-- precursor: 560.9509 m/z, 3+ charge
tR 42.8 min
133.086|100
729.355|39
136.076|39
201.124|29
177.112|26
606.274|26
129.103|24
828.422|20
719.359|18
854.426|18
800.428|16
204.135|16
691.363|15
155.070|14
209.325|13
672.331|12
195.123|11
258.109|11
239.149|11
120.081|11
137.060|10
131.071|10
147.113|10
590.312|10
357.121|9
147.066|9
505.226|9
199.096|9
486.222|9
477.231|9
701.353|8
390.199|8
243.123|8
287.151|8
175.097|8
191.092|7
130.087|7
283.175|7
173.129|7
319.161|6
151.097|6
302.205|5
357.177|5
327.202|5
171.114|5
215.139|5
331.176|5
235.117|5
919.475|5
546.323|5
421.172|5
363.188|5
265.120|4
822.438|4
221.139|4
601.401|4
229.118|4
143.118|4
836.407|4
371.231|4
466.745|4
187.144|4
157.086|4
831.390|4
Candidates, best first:
* DIQEYLSILTDADGK 99%
Modified residues: none
Chemical formula: C73H117N17O28
Calculated monoisotopic mass: 1679.8254 Da
Error: +3.3 ppm
Intensity explained: 31%
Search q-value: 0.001
Measured neutral mass: 1679.831 Da
Peak labels:
133.086|100 "unknown"
729.355|39 "unknown"
136.076|39 "Imm-Y"
201.124|29 "a2+"
177.112|26 "unknown"
606.274|26 "y6+"
129.103|24 "y1-H2O+"
828.422|20 "unknown"
719.359|18 "y7+"
854.426|18 "unknown"
800.428|16 "unknown"
204.135|16 "y2+"
691.363|15 "unknown"
155.070|14 "unknown"
209.325|13 "unknown"
672.331|12 "unknown"
195.123|11 "unknown"
258.109|11 "unknown"
239.149|11 "unknown"
120.081|11 "unknown"
137.060|10 "unknown"
131.071|10 "unknown"
147.113|10 "y1+"
590.312|10 "unknown"
357.121|9 "unknown"
147.066|9 "unknown"
505.226|9 "y5+"
199.096|9 "unknown"
486.222|9 "b4+"
477.231|9 "unknown"
701.353|8 "y7-H2O+"
390.199|8 "y4+"
243.123|8 "unknown"
287.151|8 "unknown"
175.097|8 "unknown"
191.092|7 "unknown"
130.087|7 "y1-NH3+"
283.175|7 "unknown"
173.129|7 "unknown"
319.161|6 "y3+"
151.097|6 "unknown"
302.205|5 "unknown"
357.177|5 "b3+"
327.202|5 "unknown"
171.114|5 "unknown"
215.139|5 "unknown"
331.176|5 "unknown"
235.117|5 "unknown"
919.475|5 "y9+"
546.323|5 "unknown"
421.172|5 "int(QEY)"
363.188|5 "unknown"
265.120|4 "unknown"
822.438|4 "unknown"
221.139|4 "unknown"
601.401|4 "unknown"
229.118|4 "b2+"
143.118|4 "unknown"
836.407|4 "unknown"
371.231|4 "unknown"
466.745|4 "unknown"
187.144|4 "unknown"
157.086|4 "unknown"
831.390|4 "b7-H2O+"

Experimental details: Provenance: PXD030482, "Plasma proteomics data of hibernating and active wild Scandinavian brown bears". The analysed material came from Ursus arctos arctos. EDTA plasma denatured with deoxycholate, reduced, alkylated, 50K MWCO filtration, permeate trypsin digested, StageTip desalted; nanoLC (C18, 60 min gradient) Q Exactive HF, data-dependent top-20 HCD, positive mode. Experimental condition: material: blood plasma (EDTA); extract: 50K MWCO filter permeate. Digestion: trypsin. Setup: Q Exactive HF, HCD.